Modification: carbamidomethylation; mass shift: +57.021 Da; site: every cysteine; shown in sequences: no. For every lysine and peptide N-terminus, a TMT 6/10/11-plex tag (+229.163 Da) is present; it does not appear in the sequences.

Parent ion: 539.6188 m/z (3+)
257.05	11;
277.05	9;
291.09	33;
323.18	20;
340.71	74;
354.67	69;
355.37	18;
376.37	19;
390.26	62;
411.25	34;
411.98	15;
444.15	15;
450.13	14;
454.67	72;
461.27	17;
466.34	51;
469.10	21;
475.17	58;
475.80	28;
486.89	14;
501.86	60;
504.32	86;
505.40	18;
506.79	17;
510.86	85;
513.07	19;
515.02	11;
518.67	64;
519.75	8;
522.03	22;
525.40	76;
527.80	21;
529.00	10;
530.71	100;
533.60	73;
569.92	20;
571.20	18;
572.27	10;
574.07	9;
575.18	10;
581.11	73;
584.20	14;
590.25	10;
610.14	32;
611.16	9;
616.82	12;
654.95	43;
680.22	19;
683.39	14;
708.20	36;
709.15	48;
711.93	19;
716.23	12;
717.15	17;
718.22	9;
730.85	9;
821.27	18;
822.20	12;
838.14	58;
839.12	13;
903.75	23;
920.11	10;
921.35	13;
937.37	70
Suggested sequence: VDHVVEVCFQR, probability 99%
Modified residues: only the fixed ones
Precursor error: +0.1 ppm
Bonds covered: 7 of 10
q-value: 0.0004
Protein: Cullin-4A (Cul4a, Q3TCH7)
Residues: 372-382
Organism: Mus musculus
Residues whose order the peaks leave open: V1-D2, F9-R11
Annotation: b7(2+) = 504.32, b4(2+) = 340.71, precursor-H2O(3+) = 533.60, b3 = 581.11, b6(2+) = 454.67, y7 = 937.37, y8(2+) = 518.67, b5(2+) = 390.26, y6 = 838.14, y5 = 709.15, b3(2+) = 291.09, y4 = 610.14, y7(2+) = 469.10, b4 = 680.22, y5(2+) = 355.37, b2 = 444.15, b8(2+) = 584.20, y3 = 450.13, y6+i = 839.12, y4+i = 611.16

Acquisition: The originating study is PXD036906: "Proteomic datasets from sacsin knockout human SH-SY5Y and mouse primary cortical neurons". Origin (species): Mus musculus. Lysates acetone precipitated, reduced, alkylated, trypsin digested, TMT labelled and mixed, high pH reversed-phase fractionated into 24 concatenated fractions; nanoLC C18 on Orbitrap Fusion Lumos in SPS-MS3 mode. Digestion enzyme: trypsin. How were the ions fragmented? By CID. Fragment tolerance: 0.5 m/z.